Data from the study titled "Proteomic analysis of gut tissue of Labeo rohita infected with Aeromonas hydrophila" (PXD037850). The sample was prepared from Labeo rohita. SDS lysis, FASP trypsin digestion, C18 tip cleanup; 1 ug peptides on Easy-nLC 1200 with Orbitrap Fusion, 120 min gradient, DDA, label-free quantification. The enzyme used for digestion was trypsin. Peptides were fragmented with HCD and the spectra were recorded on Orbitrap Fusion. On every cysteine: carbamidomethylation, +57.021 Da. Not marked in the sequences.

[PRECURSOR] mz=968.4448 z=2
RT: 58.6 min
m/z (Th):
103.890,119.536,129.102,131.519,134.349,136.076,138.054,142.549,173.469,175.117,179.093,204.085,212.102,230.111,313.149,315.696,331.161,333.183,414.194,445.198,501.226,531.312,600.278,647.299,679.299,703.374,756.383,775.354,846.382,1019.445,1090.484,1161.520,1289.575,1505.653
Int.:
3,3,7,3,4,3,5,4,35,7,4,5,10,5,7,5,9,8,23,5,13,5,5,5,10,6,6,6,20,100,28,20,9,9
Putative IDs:
1) [Carbamyl]-SVTTSQQAAPGWGSSDASR (confidence 0.90)
Error: +1.7 ppm
Explained intensity: 72%
Cleavages seen: 9 of 18
Matched peaks: y1 (175.117); b2-18 (212.102); b2 (230.111); b3-18 (313.149); b3 (331.161); y3 (333.183); b4-18 (414.194); int(TSQQ) (445.198); b5-18 (501.226); b6 (647.299); y7 (679.299); b7 (775.354); b8 (846.382); y10 (1019.445); y11 (1090.484); y12 (1161.520); y13 (1289.575)